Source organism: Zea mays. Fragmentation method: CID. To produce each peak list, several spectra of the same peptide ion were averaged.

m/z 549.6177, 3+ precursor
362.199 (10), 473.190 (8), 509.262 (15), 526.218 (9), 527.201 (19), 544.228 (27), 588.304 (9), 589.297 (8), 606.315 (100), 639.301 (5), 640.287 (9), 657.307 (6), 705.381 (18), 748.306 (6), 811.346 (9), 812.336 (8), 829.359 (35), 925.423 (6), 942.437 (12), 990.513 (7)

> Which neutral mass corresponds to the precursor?
(m/z − 1.00728) × 3 = 1645.831 Da.

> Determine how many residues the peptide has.
15 residues.

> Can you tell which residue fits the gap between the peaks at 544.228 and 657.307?
The gap comes to 113.079. The residue that fits is leucine or isoleucine (L/I), residue mass 113.084.

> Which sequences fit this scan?
* QTENALGDLVPFTNK - 0.99

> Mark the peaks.
362.20 y3, 509.26 y4, 606.32 y5, 705.38 y6, 990.51 y9, 473.19 b4, 544.23 b5, 657.31 b6, 829.36 b8, 942.44 b9, 588.30 y5-H2O, 589.30 y5-NH3, 526.22 b5-H2O, 527.20 b5-NH3, 639.30 b6-H2O, 640.29 b6-NH3, 811.35 b8-H2O, 812.34 b8-NH3, 925.42 b9-NH3